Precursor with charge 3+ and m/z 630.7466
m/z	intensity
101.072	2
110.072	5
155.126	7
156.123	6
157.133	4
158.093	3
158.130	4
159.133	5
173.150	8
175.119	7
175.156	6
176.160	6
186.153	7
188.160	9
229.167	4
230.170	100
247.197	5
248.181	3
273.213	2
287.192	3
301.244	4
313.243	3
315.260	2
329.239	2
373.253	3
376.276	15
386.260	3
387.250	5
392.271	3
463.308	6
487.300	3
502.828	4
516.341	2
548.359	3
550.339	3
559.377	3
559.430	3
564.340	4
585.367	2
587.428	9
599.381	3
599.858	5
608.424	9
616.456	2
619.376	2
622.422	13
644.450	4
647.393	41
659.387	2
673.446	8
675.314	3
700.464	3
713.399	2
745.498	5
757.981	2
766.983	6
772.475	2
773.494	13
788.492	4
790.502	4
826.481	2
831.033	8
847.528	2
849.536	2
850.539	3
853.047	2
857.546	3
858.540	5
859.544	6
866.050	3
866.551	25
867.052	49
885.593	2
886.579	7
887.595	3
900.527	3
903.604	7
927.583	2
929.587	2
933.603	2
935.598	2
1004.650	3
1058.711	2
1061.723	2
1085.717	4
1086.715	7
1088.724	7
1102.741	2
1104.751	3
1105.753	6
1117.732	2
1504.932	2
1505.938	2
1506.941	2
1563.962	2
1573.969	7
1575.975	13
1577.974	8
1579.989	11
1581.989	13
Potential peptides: {"(+229.16)-GK(+229.16)EIK(+229.16)PSSK(+229.16)": 0.99}
Modifications: a TMT 6/10/11-plex tag on the N-terminus, a TMT 6/10/11-plex tag on K2, a TMT 6/10/11-plex tag on K5 and a TMT 6/10/11-plex tag on K9 | Formula: C74[13C]16H156N16[15N]4O22 | Mass error: +3.1 ppm | Explained intensity: 36% | Bond coverage: 8 of 8 | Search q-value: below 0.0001 | Source protein: Titin (Ttn, A2ASS6) | Location: 2575-2583 | Neutral mass: 1889.218 Da
Fragment assignments:
cleaved tag: 230.17
b1: 287.19
y6³⁺: 373.25
y1: 376.28
b3²⁺: 387.25
y2: 463.31
y5²⁺: 502.83
y3: 550.34
y6²⁺: 559.38
a2: 616.46
b5²⁺: 622.42
b2: 644.45
y4: 647.39
a3: 745.50
b8²⁺: 757.98
b3: 773.49
b4: 886.58
y5: 1004.65
y6: 1117.73

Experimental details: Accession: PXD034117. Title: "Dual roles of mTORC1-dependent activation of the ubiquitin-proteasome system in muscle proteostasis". The sample derives from Mus musculus. Proteomics of mouse muscle with chronic mTORC1 stimulation through muscle-specific Tsc1 deletion, with or without PKB/Akt stimulation, compared with controls. The study tests how mTORC1 drives ubiquitin-proteasome system stimulation and muscle atrophy. The sample: material: skeletal muscle. The digestion used trypsin. The instrument used was Q Exactive HF.